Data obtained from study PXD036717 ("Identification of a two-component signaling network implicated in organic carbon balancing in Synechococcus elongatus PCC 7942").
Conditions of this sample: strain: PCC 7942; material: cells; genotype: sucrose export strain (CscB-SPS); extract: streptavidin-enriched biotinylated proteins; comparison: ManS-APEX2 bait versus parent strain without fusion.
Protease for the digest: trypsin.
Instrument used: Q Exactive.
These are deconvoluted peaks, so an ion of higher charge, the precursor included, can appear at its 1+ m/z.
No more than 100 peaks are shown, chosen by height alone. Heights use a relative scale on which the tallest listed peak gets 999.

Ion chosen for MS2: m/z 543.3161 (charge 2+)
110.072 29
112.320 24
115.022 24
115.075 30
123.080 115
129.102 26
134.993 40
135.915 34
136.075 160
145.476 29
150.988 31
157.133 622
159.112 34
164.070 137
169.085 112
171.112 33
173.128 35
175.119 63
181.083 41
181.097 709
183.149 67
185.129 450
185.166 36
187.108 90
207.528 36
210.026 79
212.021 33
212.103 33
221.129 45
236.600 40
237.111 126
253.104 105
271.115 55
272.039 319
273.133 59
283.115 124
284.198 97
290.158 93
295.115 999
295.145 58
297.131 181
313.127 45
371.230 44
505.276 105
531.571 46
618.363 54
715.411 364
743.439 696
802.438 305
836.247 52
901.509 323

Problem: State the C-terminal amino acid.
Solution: Arginine, symbol R.

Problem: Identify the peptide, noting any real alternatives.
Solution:
- AIVSPIAGTTR | probable

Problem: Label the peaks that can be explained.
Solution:
ion	m/z
a_2	157.133
y_1	175.119
b_2	185.129
b_3	284.198
b_4	371.230
y_5	505.276
y_6	618.363
y_7	715.411
y_8	802.438
y_9	901.509

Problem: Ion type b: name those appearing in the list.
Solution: b2, b3 and b4.

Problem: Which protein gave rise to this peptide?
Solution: GTPase Der (der, Q31KP9), residues 203 to 213.

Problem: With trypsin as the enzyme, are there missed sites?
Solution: Zero missed sites.

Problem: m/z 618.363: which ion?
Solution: You are looking at y_6 at m/z 618.363, which corresponds to the last 6 residues (IAGTTR), charge 1+.